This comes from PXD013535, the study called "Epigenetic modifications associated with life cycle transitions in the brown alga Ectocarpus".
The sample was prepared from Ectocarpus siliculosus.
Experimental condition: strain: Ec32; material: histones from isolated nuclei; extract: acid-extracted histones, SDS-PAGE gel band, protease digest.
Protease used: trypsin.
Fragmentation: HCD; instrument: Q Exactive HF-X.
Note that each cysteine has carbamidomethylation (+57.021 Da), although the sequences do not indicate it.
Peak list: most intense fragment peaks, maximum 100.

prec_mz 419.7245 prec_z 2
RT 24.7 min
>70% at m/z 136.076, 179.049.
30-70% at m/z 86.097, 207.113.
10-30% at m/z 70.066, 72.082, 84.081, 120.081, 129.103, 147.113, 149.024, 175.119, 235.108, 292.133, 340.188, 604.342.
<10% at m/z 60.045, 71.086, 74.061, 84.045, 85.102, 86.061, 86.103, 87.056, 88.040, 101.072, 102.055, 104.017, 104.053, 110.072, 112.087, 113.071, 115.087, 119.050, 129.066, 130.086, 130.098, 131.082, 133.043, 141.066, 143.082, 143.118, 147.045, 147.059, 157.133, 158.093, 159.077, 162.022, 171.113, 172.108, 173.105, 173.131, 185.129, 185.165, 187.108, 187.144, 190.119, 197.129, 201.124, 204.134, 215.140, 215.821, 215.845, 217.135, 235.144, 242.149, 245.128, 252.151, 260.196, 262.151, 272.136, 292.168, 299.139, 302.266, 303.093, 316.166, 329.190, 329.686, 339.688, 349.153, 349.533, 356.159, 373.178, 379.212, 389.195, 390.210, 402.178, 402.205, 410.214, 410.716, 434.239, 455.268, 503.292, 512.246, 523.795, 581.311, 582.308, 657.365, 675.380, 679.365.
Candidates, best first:
  YATLQSR, probability 99%
Mods: none
Precursor error: -0.0 ppm
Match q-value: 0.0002
Source protein: Soluble NSF Attachment Protein (SNAP) Receptor (SNARE) (SNR3, D8LJ17)
Position in protein: 83-89
Organism: Ectocarpus siliculosus
Neutral mass: 837.434 Da
Order taken from the database: none
Fragment matches: 136.076 = imm. Y, 86.097 = imm. L/I, 207.113 = a2, 175.119 = y1, 604.342 = y5, 235.108 = b2, 390.210 = y3, 503.292 = y4, 84.045 = imm. Q-NH3, 101.072 = imm. Q, 675.380 = y6, 74.061 = imm. T, 329.190 = y6-H2O^2, 158.093 = y1-NH3, 410.716 = precursor-H2O^2, 262.151 = y2, 245.128 = y2-NH3, 112.087 = imm. R-NH3, 657.365 = y6-H2O, 60.045 = imm. S, 252.151 = y4^2